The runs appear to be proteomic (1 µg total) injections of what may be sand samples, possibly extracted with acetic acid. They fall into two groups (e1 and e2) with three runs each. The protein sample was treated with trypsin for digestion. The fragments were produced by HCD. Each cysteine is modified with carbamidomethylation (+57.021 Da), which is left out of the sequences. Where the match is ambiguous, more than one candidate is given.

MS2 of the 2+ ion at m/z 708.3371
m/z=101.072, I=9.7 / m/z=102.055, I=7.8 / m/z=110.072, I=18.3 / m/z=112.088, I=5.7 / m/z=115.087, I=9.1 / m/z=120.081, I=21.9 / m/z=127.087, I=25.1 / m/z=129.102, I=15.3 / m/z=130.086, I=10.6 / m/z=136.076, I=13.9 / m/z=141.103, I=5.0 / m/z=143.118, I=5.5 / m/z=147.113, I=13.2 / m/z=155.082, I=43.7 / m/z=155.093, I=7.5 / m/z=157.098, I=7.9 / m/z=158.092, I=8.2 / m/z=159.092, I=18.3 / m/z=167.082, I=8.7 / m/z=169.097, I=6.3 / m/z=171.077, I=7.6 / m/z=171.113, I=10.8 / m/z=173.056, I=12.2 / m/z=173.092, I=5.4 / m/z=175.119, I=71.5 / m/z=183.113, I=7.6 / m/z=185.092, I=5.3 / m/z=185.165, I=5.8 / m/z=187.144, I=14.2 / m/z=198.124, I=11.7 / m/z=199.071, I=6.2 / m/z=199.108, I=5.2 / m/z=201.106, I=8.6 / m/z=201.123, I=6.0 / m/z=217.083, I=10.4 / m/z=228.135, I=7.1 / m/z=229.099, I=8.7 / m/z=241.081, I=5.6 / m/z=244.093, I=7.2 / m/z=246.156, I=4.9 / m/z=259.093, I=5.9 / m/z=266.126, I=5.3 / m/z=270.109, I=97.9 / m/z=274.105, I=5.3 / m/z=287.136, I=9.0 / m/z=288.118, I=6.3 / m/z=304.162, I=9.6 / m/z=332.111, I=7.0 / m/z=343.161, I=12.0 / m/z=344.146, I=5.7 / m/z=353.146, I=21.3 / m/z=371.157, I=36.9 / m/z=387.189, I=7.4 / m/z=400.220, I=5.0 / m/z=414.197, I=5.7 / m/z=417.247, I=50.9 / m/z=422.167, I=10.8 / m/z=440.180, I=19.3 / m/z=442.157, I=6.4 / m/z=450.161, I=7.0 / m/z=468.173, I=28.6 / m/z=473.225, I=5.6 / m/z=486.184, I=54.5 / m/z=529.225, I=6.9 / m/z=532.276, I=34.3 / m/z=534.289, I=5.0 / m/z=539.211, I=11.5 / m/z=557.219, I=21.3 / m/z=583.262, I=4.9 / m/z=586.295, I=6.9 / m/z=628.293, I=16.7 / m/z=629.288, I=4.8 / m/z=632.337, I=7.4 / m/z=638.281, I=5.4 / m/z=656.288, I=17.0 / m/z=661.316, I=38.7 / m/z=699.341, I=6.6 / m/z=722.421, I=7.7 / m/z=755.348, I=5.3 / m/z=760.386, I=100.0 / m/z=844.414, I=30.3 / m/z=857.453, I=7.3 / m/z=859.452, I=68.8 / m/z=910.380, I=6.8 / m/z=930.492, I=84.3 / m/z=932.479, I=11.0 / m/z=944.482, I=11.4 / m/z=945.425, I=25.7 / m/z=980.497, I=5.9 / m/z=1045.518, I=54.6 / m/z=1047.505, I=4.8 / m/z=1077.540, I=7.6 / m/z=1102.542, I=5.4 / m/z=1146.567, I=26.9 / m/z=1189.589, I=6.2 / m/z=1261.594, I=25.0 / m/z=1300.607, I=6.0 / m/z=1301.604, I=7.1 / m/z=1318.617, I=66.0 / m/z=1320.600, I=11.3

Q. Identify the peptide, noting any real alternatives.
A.
* PGDTDAVVEDIER	confident

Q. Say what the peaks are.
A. 760.386 y(6), 270.109 b(3), 930.492 y(8), 175.119 y(1), 859.452 y(7), 1318.617 y(12), 1045.518 y(9), 486.184 b(5), 417.247 y(3), 155.082 b(2), 661.316 y(5), 371.157 b(4), 532.276 y(4), 468.173 b(5)-H2O, 1146.567 y(10), 127.087 a(2), 1261.594 y(11), 557.219 b(6), 353.146 b(4)-H2O, 656.288 b(7), 628.293 a(7), 173.056 int(GD), 343.161 a(4), 539.211 b(6)-H2O, 171.113 int(AV), 217.083 int(DT), 304.162 y(2), 287.136 y(2)-NH3, 158.092 y(1)-NH3, 102.055 imm(E), 387.189 int(TDAV), 1301.604 y(12)-H2O M+1, 332.111 int(DTD), 529.225 a(6), 288.118 int(TDA), 199.071 int(DT-H2O), 1300.607 y(12)-H2O, 344.146 int(VED), 112.088 imm(R-NH3), 143.118 int(AV-CO), 638.281 b(7)-H2O, 274.105 int(GDT), 400.220 y(3)-NH3

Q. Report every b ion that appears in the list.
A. b2, b3, b4, b5, b6 and b7.